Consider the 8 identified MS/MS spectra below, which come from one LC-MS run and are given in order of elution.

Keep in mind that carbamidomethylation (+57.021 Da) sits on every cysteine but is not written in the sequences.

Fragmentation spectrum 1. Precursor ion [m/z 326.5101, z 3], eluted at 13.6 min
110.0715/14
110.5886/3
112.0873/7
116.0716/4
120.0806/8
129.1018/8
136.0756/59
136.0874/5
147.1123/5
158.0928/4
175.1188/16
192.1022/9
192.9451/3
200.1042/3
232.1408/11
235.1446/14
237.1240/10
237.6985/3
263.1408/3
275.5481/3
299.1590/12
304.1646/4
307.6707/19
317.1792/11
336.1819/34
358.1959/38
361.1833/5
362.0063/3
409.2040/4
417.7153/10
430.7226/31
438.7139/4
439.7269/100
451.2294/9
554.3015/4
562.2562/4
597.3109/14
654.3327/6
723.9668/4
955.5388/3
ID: VYTPREGR - high
Interpreted peaks: immonium R-NH3 112.0873, immonium Y 136.0756, y1-NH3 158.0928, y1 175.1188, y2 232.1408, a2 235.1446, b2 263.1408, y5-NH3^2 299.1590, y5^2 307.6707, y6^2 358.1959, y3 361.1833, y7-H2O^2 430.7226, y7^2 439.7269, y5-NH3 597.3109

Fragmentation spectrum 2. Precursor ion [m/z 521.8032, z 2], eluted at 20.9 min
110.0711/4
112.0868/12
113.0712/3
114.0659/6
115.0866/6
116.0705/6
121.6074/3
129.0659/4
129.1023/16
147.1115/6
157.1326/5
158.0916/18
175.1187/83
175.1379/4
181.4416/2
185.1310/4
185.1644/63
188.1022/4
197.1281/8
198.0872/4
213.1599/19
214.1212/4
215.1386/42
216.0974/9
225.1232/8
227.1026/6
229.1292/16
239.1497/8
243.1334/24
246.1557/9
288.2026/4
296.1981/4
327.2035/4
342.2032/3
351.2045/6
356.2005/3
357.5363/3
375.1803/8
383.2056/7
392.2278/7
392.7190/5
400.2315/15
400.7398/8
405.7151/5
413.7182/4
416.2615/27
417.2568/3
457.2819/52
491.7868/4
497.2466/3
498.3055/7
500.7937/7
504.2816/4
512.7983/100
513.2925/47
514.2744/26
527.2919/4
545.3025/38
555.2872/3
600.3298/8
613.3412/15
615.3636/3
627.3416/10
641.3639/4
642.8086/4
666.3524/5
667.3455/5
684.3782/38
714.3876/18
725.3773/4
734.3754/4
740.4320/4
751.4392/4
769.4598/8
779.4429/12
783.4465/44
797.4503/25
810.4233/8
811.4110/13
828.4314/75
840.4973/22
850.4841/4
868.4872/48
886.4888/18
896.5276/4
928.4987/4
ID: ELVREGIAR - high
Interpreted peaks: immonium R-NH3 112.0868, y1-NH3 158.0916, y1 175.1187, internal LV-CO 185.1644, internal LV 213.1599, a2 215.1386, b2-H2O 225.1232, y2-NH3 229.1292, b2 243.1334, y2 246.1557, b3 342.2032, y6^2 351.2045, y7-NH3^2 392.2278, y7^2 400.7398, y4 416.2615, y8^2 457.2819, b4 498.3055, p-H2O^2 512.7983, p-NH3^2 513.2925, y5-H2O 527.2919, y5 545.3025, b5 627.3416, b6-H2O 666.3524, b6-NH3 667.3455, a7 769.4598, b7-H2O 779.4429, y7-NH3 783.4465, b7 797.4503, a8 840.4973, b8-H2O 850.4841, b8 868.4872, y8-NH3 896.5276

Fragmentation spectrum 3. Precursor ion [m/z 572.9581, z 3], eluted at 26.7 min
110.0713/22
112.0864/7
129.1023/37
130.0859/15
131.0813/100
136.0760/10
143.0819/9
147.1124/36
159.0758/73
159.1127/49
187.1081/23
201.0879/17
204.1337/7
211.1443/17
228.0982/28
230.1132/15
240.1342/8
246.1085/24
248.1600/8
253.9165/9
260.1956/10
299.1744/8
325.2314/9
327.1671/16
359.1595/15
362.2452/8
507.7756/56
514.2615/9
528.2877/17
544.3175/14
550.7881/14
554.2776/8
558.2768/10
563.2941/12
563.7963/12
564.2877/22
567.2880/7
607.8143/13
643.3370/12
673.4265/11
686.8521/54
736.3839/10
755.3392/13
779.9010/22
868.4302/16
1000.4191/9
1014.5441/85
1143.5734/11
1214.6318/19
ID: SASVSAAEPEDKGDIIK - high
Interpreted peaks: y1-H2O 129.1023, y1-NH3 130.0859, a2 131.0813, internal AA 143.0819, y1 147.1124, b2 159.0758, internal SV-CO 159.1127, internal SV 187.1081, internal AE 201.0879, b3-H2O 228.0982, internal SAA 230.1132, b3 246.1085, y2 260.1956, b4-H2O 327.1671, y9^2 507.7756, y10-H2O^2 563.2941, y10-H2O^2 isotope 563.7963, p-NH3^3 567.2880, y11^2 607.8143, y12^2 643.3370, y6 673.4265, y13^2 686.8521, y14^2 736.3839, y15^2 779.9010, y9 1014.5441, y10 1143.5734, y11 1214.6318

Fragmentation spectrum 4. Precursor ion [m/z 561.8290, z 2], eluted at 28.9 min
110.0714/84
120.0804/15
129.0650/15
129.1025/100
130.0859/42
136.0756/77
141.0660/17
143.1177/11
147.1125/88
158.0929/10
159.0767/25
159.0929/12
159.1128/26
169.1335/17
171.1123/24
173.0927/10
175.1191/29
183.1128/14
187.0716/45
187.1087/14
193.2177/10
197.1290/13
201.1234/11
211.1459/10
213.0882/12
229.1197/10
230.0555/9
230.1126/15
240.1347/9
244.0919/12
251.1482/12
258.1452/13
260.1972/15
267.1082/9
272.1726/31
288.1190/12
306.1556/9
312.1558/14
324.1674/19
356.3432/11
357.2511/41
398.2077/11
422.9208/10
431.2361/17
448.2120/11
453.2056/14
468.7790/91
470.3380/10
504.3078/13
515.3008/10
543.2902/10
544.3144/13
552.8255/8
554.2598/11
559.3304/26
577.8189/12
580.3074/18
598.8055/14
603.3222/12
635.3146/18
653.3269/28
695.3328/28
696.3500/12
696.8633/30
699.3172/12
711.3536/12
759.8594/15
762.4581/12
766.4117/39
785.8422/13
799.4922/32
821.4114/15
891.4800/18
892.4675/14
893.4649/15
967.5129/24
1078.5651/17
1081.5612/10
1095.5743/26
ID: SVHETVLPIK - high
Interpreted peaks: immonium H 110.0714, y1-H2O 129.1025, y1-NH3 130.0859, y1 147.1125, a2 159.1128, b2 187.1087, y2 260.1972, b3-H2O 306.1556, b3 324.1674, y3 357.2511, b4 453.2056, y8^2 468.7790, y4 470.3380, p-H2O^2 552.8255, b5 554.2598, b6-H2O 635.3146, b6 653.3269, b7 766.4117, y7 799.4922

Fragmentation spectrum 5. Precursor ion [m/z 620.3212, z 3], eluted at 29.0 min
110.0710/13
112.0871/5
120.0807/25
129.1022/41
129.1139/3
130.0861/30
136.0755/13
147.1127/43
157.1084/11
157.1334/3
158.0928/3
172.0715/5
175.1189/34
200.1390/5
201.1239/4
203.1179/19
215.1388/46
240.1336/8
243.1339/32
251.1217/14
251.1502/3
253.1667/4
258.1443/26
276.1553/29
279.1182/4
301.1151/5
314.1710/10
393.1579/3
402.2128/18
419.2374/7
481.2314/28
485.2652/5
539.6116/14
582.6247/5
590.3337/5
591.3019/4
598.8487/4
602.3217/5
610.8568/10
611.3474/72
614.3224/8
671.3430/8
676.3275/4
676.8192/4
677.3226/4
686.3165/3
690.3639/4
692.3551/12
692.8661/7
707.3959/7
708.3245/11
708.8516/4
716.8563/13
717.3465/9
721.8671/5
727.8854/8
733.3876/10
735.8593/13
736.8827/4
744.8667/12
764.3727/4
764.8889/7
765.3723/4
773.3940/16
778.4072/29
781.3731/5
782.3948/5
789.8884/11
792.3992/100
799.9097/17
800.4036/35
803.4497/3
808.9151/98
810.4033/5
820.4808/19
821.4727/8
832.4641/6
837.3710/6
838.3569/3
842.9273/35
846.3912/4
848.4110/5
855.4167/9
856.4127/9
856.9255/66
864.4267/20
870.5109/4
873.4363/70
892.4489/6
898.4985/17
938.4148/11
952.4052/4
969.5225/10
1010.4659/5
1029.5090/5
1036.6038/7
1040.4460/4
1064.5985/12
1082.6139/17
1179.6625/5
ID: LEALSVREAREEAEEK - high
Interpreted peaks: immonium R-NH3 112.0871, y1-H2O 129.1022, immonium R 129.1139, y1-NH3 130.0861, y1 147.1127, internal LS 201.1239, a2 215.1388, b2 243.1339, y2-H2O 258.1443, y2 276.1553, b3 314.1710, y8^2 481.2314, y14^3 539.6116, y15^3 582.6247, p-H2O^3 614.3224, y12^2 716.8563, b13^2 727.8854, y13-NH3^2 764.8889, y13^2 773.3940, b14^2 792.3992, y14-H2O^2 799.9097, y14-NH3^2 800.4036, y14^2 808.9151, b15-NH3^2 848.4110, b15^2 856.9255, y15-H2O^2 864.4267, y15^2 873.4363, b8 898.4985

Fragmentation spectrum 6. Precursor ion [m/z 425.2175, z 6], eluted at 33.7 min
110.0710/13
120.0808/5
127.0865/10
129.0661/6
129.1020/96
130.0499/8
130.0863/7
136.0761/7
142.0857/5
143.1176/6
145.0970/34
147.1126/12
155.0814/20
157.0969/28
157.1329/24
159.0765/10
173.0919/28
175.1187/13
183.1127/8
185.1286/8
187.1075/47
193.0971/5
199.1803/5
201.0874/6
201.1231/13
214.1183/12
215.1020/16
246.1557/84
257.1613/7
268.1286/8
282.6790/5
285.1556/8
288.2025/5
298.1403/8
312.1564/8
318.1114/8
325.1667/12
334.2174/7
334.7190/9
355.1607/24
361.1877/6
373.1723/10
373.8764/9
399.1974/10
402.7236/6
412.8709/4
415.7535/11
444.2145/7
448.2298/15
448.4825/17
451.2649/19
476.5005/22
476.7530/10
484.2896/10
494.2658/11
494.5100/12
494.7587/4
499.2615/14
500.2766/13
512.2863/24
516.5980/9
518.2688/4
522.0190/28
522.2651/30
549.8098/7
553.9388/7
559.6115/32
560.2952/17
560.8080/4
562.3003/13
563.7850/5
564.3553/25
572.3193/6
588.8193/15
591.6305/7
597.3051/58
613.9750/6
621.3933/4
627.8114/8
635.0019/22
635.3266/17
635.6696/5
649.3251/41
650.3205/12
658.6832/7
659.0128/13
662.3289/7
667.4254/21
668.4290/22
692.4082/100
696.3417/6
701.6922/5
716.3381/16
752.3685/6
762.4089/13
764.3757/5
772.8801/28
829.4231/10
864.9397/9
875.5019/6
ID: DVTGAEALLERHQEHRTEIDAR - high
Interpreted peaks: immonium H 110.0710, y1 175.1187, a2 187.1075, b2 215.1020, y2 246.1557, b3-H2O 298.1403, b4-H2O 355.1607, y3 361.1877, b4 373.1723, b5 444.2145, y8^2 499.2615, y12^3 516.5980, y13^3 559.6115, y9^2 563.7850, y14^3 597.3051, y10^2 627.8114, y15^3 635.0019, y16^3 658.6832, y16^3 isotope 659.0128, y11^2 696.3417, y17^3 701.6922

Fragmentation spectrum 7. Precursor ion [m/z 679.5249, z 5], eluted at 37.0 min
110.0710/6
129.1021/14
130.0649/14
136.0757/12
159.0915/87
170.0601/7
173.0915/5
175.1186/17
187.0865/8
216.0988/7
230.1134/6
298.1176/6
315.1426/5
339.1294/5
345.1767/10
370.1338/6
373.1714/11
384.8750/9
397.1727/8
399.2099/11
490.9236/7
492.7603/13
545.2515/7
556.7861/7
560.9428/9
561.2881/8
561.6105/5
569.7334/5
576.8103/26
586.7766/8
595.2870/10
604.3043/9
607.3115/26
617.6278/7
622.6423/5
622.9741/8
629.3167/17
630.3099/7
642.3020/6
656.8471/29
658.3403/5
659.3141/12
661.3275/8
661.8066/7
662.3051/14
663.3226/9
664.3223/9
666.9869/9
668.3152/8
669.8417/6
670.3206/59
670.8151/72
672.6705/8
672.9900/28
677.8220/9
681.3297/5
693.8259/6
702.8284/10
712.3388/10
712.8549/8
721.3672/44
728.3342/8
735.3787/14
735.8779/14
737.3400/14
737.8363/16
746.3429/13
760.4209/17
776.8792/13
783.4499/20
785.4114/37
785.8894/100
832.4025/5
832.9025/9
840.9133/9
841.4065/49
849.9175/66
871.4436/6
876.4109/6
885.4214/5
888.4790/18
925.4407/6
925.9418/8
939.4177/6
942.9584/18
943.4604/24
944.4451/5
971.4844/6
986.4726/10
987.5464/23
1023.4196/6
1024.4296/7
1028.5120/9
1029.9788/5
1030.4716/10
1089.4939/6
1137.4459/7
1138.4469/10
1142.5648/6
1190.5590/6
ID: QGSTAVHPQEATQSSWQEEVTQGPHSFQRR - fairly high
Interpreted peaks: immonium H 110.0710, immonium W 159.0915, internal TA 173.0915, y1 175.1186, internal QS 216.0988, internal TQ 230.1134, internal WQ 315.1426, y8^2 492.7603, b11-NH3^2 545.2515, y9^2 556.7861, b12-H2O^2 595.2870, y10^2 607.3115, y11^2 656.8471, b13-H2O^2 659.3141, b7-H2O 663.3226, b13^2 668.3152, b7 681.3297, b14-H2O^2 702.8284, y12-NH3^2 712.8549, y12^2 721.3672, b15-H2O^2 746.3429, y13-H2O^2 776.8792, y13^2 785.8894, y14-H2O^2 840.9133, y14-NH3^2 841.4065, y14^2 849.9175, y15^2 942.9584, y15^2 isotope 943.4604, y16^2 986.4726, y17^2 1029.9788, y17^2 isotope 1030.4716, b11-NH3 1089.4939

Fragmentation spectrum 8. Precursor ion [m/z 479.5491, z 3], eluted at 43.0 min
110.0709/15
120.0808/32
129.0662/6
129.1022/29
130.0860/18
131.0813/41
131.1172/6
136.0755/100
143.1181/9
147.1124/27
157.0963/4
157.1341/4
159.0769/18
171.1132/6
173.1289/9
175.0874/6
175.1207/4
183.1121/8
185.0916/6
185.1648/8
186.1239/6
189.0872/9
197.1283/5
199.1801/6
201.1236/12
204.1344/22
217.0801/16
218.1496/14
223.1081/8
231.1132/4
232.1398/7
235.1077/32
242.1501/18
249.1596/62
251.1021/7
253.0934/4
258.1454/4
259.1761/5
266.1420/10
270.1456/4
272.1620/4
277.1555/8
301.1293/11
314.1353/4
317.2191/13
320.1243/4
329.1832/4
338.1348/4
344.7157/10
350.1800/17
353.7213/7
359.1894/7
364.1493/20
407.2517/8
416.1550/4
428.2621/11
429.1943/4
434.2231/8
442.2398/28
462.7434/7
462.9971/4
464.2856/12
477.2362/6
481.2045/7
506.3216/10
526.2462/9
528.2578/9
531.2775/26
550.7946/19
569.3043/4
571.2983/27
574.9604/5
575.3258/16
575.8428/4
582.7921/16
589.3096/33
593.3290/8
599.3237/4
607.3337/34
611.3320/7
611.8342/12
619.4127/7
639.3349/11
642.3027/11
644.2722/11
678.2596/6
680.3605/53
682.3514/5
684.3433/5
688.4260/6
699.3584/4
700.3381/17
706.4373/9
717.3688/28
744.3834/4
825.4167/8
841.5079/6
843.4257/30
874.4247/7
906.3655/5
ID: DFYHDLDPSEAK - high
Interpreted peaks: immonium H 110.0709, immonium F 120.0808, y1-H2O 129.1022, y1-NH3 130.0860, immonium Y 136.0755, y1 147.1124, y2-NH3 201.1236, y2 218.1496, a2 235.1077, y5^2 266.1420, internal PSE 314.1353, y3-H2O 329.1832, internal YHD 416.1550, y8-NH3^2 429.1943, y4 434.2231, internal HDLD 481.2045, y5 531.2775, b5 678.2596, y8 874.4247, b7 906.3655

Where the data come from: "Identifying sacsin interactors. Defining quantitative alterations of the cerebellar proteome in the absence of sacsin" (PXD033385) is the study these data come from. Species in the dataset: Homo sapiens and Mus musculus. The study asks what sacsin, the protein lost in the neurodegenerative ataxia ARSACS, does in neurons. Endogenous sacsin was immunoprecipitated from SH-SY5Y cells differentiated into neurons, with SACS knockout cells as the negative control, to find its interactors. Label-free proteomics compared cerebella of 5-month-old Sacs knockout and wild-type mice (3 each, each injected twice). Experimental condition: strain: C57BL/6; material: cerebellum; genotype: wild type; extract: whole tissue lysate (8 M urea); method: Orbitrap Exploris 480. Digestion of the proteins employed trypsin. The fragmentation method was HCD.